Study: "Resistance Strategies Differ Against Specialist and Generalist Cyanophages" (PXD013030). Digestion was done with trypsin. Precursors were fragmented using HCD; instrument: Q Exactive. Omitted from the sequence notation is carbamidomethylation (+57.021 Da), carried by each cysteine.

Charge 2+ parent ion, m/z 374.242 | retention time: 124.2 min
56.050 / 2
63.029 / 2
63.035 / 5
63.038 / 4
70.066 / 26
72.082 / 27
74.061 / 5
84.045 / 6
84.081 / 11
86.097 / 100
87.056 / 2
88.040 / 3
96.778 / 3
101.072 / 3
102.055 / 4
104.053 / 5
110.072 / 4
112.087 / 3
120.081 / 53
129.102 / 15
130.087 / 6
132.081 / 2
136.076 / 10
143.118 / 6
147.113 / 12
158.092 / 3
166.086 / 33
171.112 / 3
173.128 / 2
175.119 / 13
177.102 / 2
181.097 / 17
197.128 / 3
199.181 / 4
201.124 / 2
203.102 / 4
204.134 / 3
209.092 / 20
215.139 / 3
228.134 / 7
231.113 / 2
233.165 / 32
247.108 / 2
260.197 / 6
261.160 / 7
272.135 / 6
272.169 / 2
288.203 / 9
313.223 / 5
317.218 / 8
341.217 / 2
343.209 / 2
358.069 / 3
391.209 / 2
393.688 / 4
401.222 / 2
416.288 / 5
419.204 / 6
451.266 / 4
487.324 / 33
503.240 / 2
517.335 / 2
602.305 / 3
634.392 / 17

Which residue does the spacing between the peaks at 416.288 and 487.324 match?
Difference 71.036, in line with alanine (A) (residue mass 71.037).

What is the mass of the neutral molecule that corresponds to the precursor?
The calculation (m/z − 1.00728) × 2 returns 746.469 Da.

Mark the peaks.
y1 = 147.113; y2 = 260.197; y3 = 317.218; y4 = 416.288; y5 = 487.324; y6 = 634.392; b2 = 261.160; y1-H2O = 129.102; y1-NH3 = 130.087; a2 = 233.165; internal-AV-CO = 143.118; internal-AV = 171.112; internal-AVG = 228.134; internal-AVGL = 341.217; immonium V = 72.082; immonium K-NH3 = 84.081; immonium L/I = 86.097; immonium F = 120.081

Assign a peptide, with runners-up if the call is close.
LFAVGLK
Assignment confidence: 99%